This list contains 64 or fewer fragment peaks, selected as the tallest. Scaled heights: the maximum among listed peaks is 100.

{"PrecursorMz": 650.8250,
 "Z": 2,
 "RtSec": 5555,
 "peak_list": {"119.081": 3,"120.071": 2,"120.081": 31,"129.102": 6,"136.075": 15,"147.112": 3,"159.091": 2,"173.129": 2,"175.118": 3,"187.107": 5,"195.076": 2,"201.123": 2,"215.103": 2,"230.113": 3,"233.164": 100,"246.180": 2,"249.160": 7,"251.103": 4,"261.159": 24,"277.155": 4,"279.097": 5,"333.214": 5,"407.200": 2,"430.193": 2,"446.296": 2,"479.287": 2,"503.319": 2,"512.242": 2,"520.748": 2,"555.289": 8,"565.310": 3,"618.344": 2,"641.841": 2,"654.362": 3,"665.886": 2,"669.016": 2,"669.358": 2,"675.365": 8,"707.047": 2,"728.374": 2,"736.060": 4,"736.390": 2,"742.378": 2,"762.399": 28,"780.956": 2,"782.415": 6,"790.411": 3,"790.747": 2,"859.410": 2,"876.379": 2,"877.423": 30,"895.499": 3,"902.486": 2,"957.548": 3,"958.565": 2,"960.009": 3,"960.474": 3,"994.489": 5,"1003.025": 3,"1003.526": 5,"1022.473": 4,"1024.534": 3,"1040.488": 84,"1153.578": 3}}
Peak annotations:
| m/z | ion |
|---|---|
| 147.112 | y1 +K |
| 246.180 | y2 +V |
| 333.214 | y3 +S |
| 446.296 | y4 +L |
| 503.319 | y5 +G |
| 618.344 | y6 +S(fo) |
| 675.365 | y7 +G |
| 762.399 | y8 +S |
| 877.423 | y9 +D |
| 1040.488 | y10 +Y |
| 520.748 | y10++ |
| 1153.578 | y11 +I |
| 261.159 | b2 +FI |
| 129.102 | y1-H2O |
| 859.410 | y9-H2O |
| 1022.473 | y10-H2O |
| 233.164 | a2 |
| 173.129 | int(LS-CO) |
| 187.107 | int(SV) |
| 201.123 | int(LS) |
| 249.160 | int(IY-CO) |
| 251.103 | int(YD-CO) |
| 277.155 | int(IY) |
| 279.097 | int(YD) |
| 120.081 | imm. F |
| 136.075 | imm. Y |
Putative peptide: FIYDSGS(fo)GLSVK
ID confidence: probable, 90%
Calculated monoisotopic mass: 1299.6347 Da
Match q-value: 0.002
Measured neutral mass: 1299.635 Da
Order taken from the database: none

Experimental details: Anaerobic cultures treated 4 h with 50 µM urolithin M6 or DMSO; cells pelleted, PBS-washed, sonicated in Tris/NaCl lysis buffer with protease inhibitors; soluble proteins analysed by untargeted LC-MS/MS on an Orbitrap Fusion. Conditions of this sample: material: cell lysate; treatment: vehicle (DMSO); time: 4 h. Protein digestion was performed with trypsin. Tandem mass spectra were obtained on Orbitrap Fusion.